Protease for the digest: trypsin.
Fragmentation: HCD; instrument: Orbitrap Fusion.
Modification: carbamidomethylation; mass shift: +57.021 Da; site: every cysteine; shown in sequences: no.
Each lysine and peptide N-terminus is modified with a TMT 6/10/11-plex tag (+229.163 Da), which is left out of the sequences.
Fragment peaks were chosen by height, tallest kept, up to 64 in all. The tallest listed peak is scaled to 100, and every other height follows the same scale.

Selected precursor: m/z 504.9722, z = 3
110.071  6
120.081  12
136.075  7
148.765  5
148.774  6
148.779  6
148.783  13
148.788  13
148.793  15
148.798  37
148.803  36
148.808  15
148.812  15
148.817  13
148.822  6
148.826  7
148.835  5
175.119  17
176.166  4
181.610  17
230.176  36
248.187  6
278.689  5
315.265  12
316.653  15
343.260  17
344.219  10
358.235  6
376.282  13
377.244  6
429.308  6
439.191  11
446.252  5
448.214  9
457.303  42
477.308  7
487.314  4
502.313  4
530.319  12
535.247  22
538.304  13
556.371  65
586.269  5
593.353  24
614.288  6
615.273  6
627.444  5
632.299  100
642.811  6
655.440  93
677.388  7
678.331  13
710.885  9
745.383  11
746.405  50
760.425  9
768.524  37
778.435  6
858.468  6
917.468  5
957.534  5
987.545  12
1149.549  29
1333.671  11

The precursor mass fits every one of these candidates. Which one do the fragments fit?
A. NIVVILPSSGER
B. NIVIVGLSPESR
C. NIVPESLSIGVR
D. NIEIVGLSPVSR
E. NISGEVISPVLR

A fits best. Matched ions (b and y): 11 for A, 7 for B, 5 for C, 3 for D and 3 for E.

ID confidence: 0.99
Peak labels:
175.12  y1
316.65  y6++
448.21  y4
535.25  y5
556.37  b3
614.29  y6-H2O
615.27  y6-NH3
632.30  y6
655.44  b4
745.38  y7
768.52  b5
858.47  y8
957.53  y9